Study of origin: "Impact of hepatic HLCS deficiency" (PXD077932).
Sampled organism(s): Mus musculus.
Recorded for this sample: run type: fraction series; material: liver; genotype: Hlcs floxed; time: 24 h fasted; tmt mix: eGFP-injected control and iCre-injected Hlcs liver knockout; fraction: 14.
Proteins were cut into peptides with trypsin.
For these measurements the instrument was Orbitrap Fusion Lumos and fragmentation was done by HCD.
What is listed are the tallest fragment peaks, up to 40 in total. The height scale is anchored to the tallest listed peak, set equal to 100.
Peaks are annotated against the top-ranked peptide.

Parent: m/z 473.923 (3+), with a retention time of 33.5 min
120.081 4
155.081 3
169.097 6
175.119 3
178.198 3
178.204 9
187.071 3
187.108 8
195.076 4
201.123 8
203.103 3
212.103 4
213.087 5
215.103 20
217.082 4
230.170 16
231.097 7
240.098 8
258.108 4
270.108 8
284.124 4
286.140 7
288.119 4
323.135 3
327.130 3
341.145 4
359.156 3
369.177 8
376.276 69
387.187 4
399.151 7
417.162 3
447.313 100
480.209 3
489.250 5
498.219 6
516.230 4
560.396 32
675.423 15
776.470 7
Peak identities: 376.276 y1 +K(+229.16) | 447.313 y2 +A | 560.396 y3 +L | 675.423 y4 +D | 776.470 y5 +T | 215.103 b2 +VD | 286.140 b3 +A | 387.187 b4 +T | 516.230 b5 +E | 369.177 b4-H2O | 498.219 b5-H2O | 187.108 a2 | 187.071 internal-DA | 203.103 internal-TE-CO | 213.087 internal-TE-H2O | 217.082 internal-TD | 231.097 internal-TE | 240.098 internal-EQ-H2O | 258.108 internal-EQ | 270.108 internal-DAT-H2O | 288.119 internal-DAT | 341.145 internal-TEQ-H2O | 359.156 internal-TEQ | 417.162 internal-DATE | 230.170 whole tag
Call: VDATEQTDLAK(+229.16) (99%)
PTMs: a TMT 6/10/11-plex tag on K11; Formula: C57[13C]4H103N14[15N]O23; Calculated mass: 1418.7456 Da; Bond coverage: 9 of 10; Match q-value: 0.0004; From protein: Protein disulfide-isomerase A4 (Pdia4, P08003); Residues: 228-238; Measured neutral mass: 1418.747 Da; Order not fixed by the main ion series: V1-D2